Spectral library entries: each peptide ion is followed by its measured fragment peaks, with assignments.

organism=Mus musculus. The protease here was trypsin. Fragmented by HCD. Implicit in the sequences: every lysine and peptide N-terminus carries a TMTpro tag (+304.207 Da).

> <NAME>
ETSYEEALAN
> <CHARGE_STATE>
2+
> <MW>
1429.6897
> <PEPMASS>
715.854
110.071(26),116.071(5),120.081(7),136.076(74) Imm-Y,157.134(9) AL-CO internal,159.092(11)
169.211(4),175.087(8),175.119(16),185.129(13) AL internal,187.071(13) y2-NH3,201.087(6) EA internal
203.928(4),204.098(31) y2,211.701(4),226.119(17),227.664(5),230.170(5)
241.082(9) EE-H2O internal,246.156(9),258.146(4),259.092(30) EE internal,273.120(7),293.113(18) YE internal
305.214(8) intact tag,317.182(4) y3,320.206(8),321.209(100),323.225(30),330.131(5) EEA internal
343.094(4),359.160(6),384.199(12),393.205(6),396.218(4),404.146(5)
434.260(7) b1,451.321(26),457.726(38),503.256(5),512.523(4),522.249(14)
535.307(11) b2,554.262(7),560.280(19),575.860(5),604.329(17) b3-H2O,622.339(54) b3
659.347(17),702.265(5),706.349(8),711.437(17),739.396(5),757.407(6) a4
767.393(11) b4-H2O,785.403(77) b4,785.460(6),844.948(4),854.430(4),914.447(73) b5
1015.496(8) a6,1043.490(65) b6,1086.533(6) a7,1114.524(61) b7
Estimated probability: 99%

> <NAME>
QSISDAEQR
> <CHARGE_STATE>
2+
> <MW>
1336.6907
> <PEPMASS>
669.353
112.087(3) Imm-R-NH3,116.070(2),158.092(4) y1-NH3,175.119(21) y1,201.087(2) AE internal,210.025(2)
230.113(12),230.170(5),233.180(6),268.140(3),269.124(3),285.167(2) y2-H2O
286.151(9) y2-NH3,303.177(39) y2,305.214(5) intact tag,308.193(2),317.198(3),333.209(2)
380.156(2),397.183(2),405.278(3) a1,433.273(13) b1,473.306(3),476.320(2)
486.230(3) y4-NH3,502.295(2) b2-H2O,503.257(63) y4,520.305(9) b2,605.395(10) a3,615.378(2) b3-H2O
618.284(3) y5,633.389(8) b3,641.396(3),648.344(2),654.345(2),660.347(11) precursor-H2O²⁺
660.840(5) precursor-NH3²⁺,705.316(6) y6,720.420(4) b4,725.346(3),818.401(4) y7,835.448(31) b5
905.432(14) y8,906.489(9) b6,973.373(3),1007.536(3) a7,1033.490(3),1035.528(19) b7
1105.525(6),1108.534(5),1147.544(2),1158.548(4),1159.539(13),1162.549(2)
1163.574(6),1164.555(8),1175.565(19),1176.562(49),1177.560(100),1180.573(17)
1181.579(66),1205.556(3),1206.558(6),1209.573(4)
Estimated probability: 99%